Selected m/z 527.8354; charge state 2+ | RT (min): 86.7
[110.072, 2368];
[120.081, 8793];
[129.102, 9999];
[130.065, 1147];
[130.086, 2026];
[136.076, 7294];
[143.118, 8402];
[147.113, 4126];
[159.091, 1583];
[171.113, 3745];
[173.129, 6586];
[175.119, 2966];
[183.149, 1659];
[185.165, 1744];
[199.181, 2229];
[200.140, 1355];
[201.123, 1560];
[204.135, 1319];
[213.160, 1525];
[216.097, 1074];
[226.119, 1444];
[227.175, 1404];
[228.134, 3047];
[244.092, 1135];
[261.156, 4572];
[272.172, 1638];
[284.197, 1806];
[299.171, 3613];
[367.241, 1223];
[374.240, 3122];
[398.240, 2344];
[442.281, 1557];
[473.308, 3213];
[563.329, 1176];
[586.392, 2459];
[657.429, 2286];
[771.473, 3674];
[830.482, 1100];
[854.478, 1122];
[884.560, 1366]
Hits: {"GLLNAIVINK": "very high, 99%"}
PTMs: none | Matched intensity: 49% | Cleavages seen: 8 of 9 | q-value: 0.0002 | Source protein: Ornithine aminotransferase (GEV33_012668, A0A8J6H9W9) | Residues: 367-376 | Neutral mass: 1053.656 Da
Peaks accounted for: [(129.102, "y(1)-H2O"), (130.086, "y(1)-NH3"), (143.118, "a(2)"), (147.113, "y(1)"), (171.113, "b(2)"), (261.156, "y(2)"), (284.197, "b(3)"), (299.171, "int LNA"), (374.240, "y(3)"), (398.240, "b(4)"), (473.308, "y(4)"), (586.392, "y(5)"), (657.429, "y(6)"), (771.473, "y(7)"), (884.560, "y(8)")]

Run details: Sample organism: Tenebrio molitor. The study profiles the proteomes of adult yellow mealworm gonads to follow reproductive ageing. Ovaries and testes were taken from one eclosion cohort at 1, 20 and 50 days after eclosion: newly emerged adults, peak oviposition and post-peak. The protein sample was treated with trypsin for digestion. Peptides were fragmented with HCD and the spectra were recorded on Q Exactive HF.